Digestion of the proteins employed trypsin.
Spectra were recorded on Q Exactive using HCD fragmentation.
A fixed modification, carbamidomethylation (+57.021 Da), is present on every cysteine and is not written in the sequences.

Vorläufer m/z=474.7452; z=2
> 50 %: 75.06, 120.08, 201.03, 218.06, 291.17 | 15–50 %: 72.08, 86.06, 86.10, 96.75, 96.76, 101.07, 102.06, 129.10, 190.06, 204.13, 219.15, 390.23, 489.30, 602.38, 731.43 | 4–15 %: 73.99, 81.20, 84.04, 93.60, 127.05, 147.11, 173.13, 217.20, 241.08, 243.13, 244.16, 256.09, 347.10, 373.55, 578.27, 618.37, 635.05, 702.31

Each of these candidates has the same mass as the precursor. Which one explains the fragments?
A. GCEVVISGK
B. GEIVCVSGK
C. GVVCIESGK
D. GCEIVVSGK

GCEIVVSGK, listed as D. Matched b and y ions stand at 7 for A, 4 for B, 3 for C and 9 for D.

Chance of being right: 99%
Explained peaks:
m/z 72.08: imm(V)
m/z 84.04: imm(E-18)
m/z 86.10: imm(L/I)
m/z 102.06: imm(E)
m/z 129.10: y1-18
m/z 147.11: y1
m/z 190.06: a2
m/z 204.13: y2
m/z 218.06: b2
m/z 243.13: int EI
m/z 291.17: y3
m/z 347.10: b3
m/z 390.23: y4
m/z 489.30: y5
m/z 602.38: y6
m/z 731.43: y7